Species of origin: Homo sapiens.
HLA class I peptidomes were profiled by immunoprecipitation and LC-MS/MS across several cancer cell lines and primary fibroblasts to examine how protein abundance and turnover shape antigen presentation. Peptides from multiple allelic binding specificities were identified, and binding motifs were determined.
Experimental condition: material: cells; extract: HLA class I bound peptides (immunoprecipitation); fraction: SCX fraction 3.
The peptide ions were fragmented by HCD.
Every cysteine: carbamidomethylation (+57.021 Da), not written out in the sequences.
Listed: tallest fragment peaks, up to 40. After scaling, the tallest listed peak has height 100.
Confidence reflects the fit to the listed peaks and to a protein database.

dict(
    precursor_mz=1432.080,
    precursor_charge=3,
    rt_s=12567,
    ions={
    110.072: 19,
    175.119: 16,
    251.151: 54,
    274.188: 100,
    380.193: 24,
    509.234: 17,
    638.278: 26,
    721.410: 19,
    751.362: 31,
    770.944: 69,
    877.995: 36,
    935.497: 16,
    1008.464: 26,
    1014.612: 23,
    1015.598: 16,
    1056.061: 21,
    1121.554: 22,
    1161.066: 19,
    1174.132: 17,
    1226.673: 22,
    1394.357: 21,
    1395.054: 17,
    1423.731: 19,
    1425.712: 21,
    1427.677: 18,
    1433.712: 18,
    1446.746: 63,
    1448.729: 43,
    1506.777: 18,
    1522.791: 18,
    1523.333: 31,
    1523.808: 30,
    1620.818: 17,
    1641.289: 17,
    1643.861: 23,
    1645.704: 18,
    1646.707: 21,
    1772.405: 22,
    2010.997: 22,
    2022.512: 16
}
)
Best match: LHEEEIQELQAQIQEQHVQIDVDVSKPDLTAALRDVR isolated at M+1
Reliability: 65%
Other candidates: LHEEEIQELQ[+0.9840]AQIQEQHVQIDVDVSKPDLTAALRDVR (5%); LHEEEIQELQAQIQEQ[+0.9840]HVQIDVDVSKPDLTAALRDVR (5%); LHEEEIQELQAQIQ[+0.9840]EQHVQIDVDVSKPDLTAALRDVR (5%)
Protein's organism: Homo sapiens
Assignments (best match): y1 175.119; y2 274.188; y9 1014.612; y11 1226.673; y13^2 721.410; y14^2 770.944; y16^2 877.995; y17^2 935.497; y19^2 1056.061; y21^2 1174.132; y27^2 1522.791; b2 251.151; b3 380.193; b4 509.234; b5 638.278; b6 751.362; b8 1008.464; b9 1121.554; b12 1448.729; immonium H 110.072